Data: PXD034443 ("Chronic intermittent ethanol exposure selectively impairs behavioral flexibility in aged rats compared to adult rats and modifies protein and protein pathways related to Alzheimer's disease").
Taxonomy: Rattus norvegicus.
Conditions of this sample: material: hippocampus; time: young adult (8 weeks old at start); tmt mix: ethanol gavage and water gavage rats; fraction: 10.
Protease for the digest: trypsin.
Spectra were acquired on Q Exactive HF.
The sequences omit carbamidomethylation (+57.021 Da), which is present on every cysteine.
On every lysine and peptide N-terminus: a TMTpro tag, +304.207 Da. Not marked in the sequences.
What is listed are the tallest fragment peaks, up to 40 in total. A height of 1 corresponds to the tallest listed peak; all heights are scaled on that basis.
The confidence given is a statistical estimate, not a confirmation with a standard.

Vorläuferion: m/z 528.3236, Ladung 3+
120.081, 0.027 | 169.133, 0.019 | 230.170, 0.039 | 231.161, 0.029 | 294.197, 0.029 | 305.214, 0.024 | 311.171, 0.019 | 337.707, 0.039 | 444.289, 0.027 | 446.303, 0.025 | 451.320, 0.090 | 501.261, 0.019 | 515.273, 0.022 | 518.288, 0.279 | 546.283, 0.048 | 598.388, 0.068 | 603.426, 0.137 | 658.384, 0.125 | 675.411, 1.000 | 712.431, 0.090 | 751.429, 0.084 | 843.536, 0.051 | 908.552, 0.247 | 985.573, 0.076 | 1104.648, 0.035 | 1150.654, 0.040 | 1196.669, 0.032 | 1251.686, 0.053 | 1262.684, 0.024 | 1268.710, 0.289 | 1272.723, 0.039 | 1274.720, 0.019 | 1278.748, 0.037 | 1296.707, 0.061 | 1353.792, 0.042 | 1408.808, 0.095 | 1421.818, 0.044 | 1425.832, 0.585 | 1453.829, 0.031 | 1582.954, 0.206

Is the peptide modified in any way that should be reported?
No.

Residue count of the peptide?
It contains 8 residues.

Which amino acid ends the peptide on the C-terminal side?
Residue: lysine (K).

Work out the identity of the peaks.
ion	m/z
y1 +K	451.320
y2 +F	598.388
y3 +N	712.431
y5 +PV	908.552
b1 2+ +R	231.161
b3 +VD	675.411
b6 +PVN	985.573
b3-NH3	658.384
prec	1582.954
PVN internal	311.171
imm. F	120.081
cleaved tag	305.214

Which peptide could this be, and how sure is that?
  RVDPVNFK (prob. 99%)

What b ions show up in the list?
b1, b3 and b6.

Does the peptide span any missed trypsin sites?
Missed sites: 1, after R1.